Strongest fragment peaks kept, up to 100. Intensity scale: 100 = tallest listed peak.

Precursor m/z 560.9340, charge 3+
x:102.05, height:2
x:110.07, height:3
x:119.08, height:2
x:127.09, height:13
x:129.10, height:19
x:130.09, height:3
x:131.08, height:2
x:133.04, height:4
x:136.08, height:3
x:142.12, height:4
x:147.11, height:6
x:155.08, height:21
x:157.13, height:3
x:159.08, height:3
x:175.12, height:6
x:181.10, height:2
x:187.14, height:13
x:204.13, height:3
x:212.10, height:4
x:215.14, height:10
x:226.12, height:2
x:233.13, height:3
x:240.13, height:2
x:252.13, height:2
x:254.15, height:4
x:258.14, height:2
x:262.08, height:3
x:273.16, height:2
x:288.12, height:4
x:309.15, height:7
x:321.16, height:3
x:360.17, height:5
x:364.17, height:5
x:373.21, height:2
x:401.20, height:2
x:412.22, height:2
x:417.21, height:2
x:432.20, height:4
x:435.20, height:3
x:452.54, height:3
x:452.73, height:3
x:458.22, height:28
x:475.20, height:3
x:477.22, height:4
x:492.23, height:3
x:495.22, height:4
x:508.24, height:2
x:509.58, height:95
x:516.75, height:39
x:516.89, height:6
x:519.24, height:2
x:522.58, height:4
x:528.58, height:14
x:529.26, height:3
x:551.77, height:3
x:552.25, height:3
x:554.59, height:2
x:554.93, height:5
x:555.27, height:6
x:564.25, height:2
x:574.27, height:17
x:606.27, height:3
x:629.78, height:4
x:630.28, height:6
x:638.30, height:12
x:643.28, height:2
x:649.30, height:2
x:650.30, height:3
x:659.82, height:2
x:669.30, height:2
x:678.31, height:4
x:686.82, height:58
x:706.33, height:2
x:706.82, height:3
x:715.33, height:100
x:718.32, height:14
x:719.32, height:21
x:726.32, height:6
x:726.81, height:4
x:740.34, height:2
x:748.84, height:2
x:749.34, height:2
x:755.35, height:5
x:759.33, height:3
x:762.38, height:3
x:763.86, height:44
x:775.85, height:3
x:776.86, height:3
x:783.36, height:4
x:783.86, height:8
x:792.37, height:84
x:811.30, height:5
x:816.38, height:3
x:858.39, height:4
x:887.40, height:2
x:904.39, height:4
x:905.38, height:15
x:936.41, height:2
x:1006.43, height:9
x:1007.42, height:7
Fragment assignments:
| m/z | ion |
|---|---|
| 715.33 | y13++ |
| 509.58 | y14+++ |
| 792.37 | y15++ |
| 686.82 | y12++ |
| 763.86 | y14++ |
| 516.75 | y9++ |
| 155.08 | b2 |
| 574.27 | y10++ |
| 528.58 | y15+++ |
| 127.09 | a2 |
| 638.30 | y11++ |
| 783.86 | y15-NH3++ |
| 309.15 | b4 |
| 555.27 | prec-H2O+++ iso1 |
| 175.12 | y1 |
| 630.28 | y11-NH3++ iso1 |
| 755.35 | y14-NH3++ |
| 554.93 | prec-H2O+++ |
| 678.31 | y12-NH3++ |
| 783.36 | y15-H2O++ |
| 477.22 | y13+++ |
| 629.78 | y11-NH3++ |
| 495.22 | internal PGPQD |
| 133.04 | imm(C(cam)) |
| 432.20 | y3 |
| 212.10 | internal GPG |
| 706.82 | y13-NH3++ |
| 606.27 | y5 |
| 452.73 | y8++ |
| 529.26 | b11-H2O++ |
| 816.38 | y7-NH3 |
| 649.30 | b7 |
| 706.33 | y13-H2O++ |
| 508.24 | y9-NH3++ |
| 519.24 | y4 |
| 417.21 | y7++ |
| 226.12 | internal PQ |
| 252.13 | b3 |
Best hit: PGPGPQDQAARSSPC(cam)R
Match confidence: 0.99
Modified residues: carbamidomethylation on C15 | Molecular formula: C67H109N25O24S | Matched intensity: 67%

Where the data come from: The sample: run type: standard. Fragmentation: HCD. Sample: chemically synthesised peptides.